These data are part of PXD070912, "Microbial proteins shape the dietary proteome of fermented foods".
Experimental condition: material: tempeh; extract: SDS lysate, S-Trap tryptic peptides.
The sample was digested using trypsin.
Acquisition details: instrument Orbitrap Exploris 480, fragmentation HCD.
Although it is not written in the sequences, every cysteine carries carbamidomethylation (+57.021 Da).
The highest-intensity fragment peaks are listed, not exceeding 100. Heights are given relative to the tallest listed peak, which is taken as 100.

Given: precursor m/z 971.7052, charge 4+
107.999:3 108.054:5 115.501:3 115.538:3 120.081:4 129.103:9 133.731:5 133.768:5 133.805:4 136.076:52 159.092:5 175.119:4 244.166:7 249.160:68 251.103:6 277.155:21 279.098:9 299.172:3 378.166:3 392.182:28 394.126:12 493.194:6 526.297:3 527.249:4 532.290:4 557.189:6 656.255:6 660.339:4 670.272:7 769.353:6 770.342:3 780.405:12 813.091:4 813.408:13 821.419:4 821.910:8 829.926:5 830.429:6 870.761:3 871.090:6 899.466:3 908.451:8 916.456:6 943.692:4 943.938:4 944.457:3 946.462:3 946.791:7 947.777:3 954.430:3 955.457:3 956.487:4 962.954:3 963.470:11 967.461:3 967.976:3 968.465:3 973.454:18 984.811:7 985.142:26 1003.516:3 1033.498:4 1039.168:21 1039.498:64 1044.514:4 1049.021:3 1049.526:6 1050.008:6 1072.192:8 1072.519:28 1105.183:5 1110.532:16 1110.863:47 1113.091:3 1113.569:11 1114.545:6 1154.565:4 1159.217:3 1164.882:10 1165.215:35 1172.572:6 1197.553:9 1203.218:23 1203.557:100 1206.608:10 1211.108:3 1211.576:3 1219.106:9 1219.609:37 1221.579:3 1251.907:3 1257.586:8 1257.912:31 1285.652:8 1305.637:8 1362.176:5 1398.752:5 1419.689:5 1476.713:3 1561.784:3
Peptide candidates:
1. IYDYDVYNDLGDPDKGENHARPVLGGN[Deamidated]DTFPYPR	55%
2. IYDYDVYNDLGDPDKGEN[Deamidated]HARPVLGGNDTFPYPR	25%
Same sequence; the site is what is uncertain.
Precursor neutral mass: 3882.792 Da
Fragment matches, assuming the first: imm F = 120.081, imm Y = 136.076, y1 = 175.119, a2 = 249.160, b2 = 277.155, b3 = 392.182, int. DYD = 394.126, int. PDKGE = 527.249, y4 = 532.290, b5 = 670.272, b6 = 769.353, y6 = 780.405, y22^3+ = 813.408, y24^3+ = 870.761, y24^3+ isotope = 871.090, y16^2+ = 899.466, y25^3+ = 908.451, y26^3+ = 946.791, y17^2+ = 956.487, prec-NH3^4+ = 967.461, y27^3+ = 984.811, y28^3+ = 1039.168, y28^3+ isotope = 1039.498, y19^2+ = 1049.526, y29^3+ = 1072.192, y29^3+ isotope = 1072.519, y30^3+ = 1110.532, y30^3+ isotope = 1110.863, y20^2+ = 1113.569, y31^3+ = 1164.882, y31^3+ isotope = 1165.215, y32^3+ = 1203.218, y22-NH3^2+ = 1211.108, y22^2+ = 1219.609, y33^3+ = 1257.586, y33^3+ isotope = 1257.912, y24^2+ = 1305.637, y25^2+ = 1362.176, y26^2+ = 1419.689, y27^2+ = 1476.713